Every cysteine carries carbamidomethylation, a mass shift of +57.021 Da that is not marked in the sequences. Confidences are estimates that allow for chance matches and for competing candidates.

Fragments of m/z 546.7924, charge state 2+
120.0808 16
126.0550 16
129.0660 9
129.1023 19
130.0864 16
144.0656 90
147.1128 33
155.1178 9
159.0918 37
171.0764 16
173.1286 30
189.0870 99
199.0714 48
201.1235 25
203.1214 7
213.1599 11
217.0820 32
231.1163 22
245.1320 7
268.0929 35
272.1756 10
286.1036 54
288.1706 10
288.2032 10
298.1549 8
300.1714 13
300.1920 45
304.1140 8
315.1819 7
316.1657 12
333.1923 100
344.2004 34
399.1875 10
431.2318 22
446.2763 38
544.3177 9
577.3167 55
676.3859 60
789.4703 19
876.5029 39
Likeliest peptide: DTSLVMLWK (confidence 0.99)
Elemental formula: C50H81N11O14S
Precursor mass error: +1.6 ppm
Backbone bonds with an ion: 7 of 8
Observed mass: 1091.570 Da
Assignments: 333.19 [y2] | 189.09 [a2] | 676.39 [y5] | 577.32 [y4] | 286.10 [b3-H2O] | 199.07 [b2-H2O] | 300.19 [internal SLV] | 876.50 [y7] | 446.28 [y3] | 159.09 [Imm-W] | 344.20 [internal LVM] | 147.11 [y1] | 217.08 [b2] | 173.13 [internal SL-CO] | 201.12 [internal SL] | 231.12 [internal VM] | 431.23 [internal SLVM] | 789.47 [y6] | 129.10 [y1-H2O] | 130.09 [y1-NH3] | 300.17 [internal LW] | 316.17 [y2-NH3] | 213.16 [internal LV] | 399.19 [b4-H2O] | 272.18 [internal LW-CO] | 304.11 [b3] | 315.18 [y2-H2O] | 203.12 [internal VM-CO] | 245.13 [internal ML]

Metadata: The specimen is from Homo sapiens. Recorded for this sample: clinical group: histologically normal; time: adult; material: heart; extract: SDS-PAGE gel protein fractionation; method: gel fractionation, LTQ Orbitrap Velos; fraction: 02. Proteolytic enzyme: trypsin. Peptide fragmentation: HCD.